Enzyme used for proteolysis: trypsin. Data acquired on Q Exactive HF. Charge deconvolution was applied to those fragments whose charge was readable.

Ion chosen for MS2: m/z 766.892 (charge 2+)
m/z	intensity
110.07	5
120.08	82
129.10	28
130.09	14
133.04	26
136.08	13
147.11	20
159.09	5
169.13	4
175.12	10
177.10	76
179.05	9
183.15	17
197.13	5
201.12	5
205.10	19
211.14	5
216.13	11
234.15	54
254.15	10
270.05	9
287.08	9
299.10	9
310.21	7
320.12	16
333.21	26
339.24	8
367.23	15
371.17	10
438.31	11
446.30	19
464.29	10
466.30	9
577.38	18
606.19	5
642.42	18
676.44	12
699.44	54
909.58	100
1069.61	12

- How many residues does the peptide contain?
  The peptide is 15 residues long.

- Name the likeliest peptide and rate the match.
  GFDGSC[Carbamidomethyl]PIGPVLVSK
Certainty: secure
Next best: none

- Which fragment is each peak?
  147.11 y1 | 234.15 y2 | 333.21 y3 | 446.30 y4 | 642.42 y6 | 699.44 y7 | 909.58 y9 | 1069.61 y10 | 205.10 b2 | 320.12 b3 | 129.10 y1-H2O | 130.09 y1-NH3 | 216.13 y2-H2O | 606.19 b6-H2O | 177.10 a2 | 169.13 int(PV-CO) | 183.15 int(PI-CO) | 197.13 int(PV) | 211.14 int(PI) | 254.15 int(GPV) | 310.21 int(PVL) | 367.23 int(IGPV) | 371.17 int(C[Carbamidomethyl]PI) | 464.29 int(PIGPV) | 577.38 int(PIGPVL) | 120.08 Imm-F | 133.04 Imm-C(cam)

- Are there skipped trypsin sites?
  Zero missed sites.

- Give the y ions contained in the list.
  y1, y2, y3, y4, y6, y7, y9 and y10.